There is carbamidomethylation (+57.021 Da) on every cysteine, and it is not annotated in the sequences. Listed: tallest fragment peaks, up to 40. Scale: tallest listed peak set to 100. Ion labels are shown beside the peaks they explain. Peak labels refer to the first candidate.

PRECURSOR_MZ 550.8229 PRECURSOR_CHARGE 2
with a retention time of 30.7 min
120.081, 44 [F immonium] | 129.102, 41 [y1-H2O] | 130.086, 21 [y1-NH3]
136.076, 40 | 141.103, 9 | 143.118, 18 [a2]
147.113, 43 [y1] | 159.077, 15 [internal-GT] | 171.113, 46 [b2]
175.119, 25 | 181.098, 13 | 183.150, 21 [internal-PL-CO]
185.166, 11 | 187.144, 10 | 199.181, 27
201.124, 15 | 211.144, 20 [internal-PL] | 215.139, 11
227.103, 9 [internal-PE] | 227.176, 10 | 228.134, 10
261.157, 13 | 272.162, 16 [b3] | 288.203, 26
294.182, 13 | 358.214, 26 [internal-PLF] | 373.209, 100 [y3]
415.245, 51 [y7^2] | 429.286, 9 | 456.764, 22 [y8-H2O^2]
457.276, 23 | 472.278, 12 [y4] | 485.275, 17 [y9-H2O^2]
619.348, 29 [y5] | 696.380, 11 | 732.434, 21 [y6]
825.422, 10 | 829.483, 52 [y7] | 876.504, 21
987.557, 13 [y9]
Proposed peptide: IGTPLFVPEK
Conf.: 0.99
Modified residues: none
Mass error: +3.2 ppm
Bonds covered: 8 of 9
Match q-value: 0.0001
Measured neutral mass: 1099.631 Da

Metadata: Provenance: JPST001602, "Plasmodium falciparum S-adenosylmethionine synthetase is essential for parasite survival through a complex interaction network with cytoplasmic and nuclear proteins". Experimental condition: organism: Plasmodium falciparum; strain: NF54; extract: streptavidin pull-down of biotinylated proteins; method: nanoLC-MS/MS Orbitrap Exploris 480 DDA positive mode. Protease used: trypsin. The data were collected using HCD fragmentation.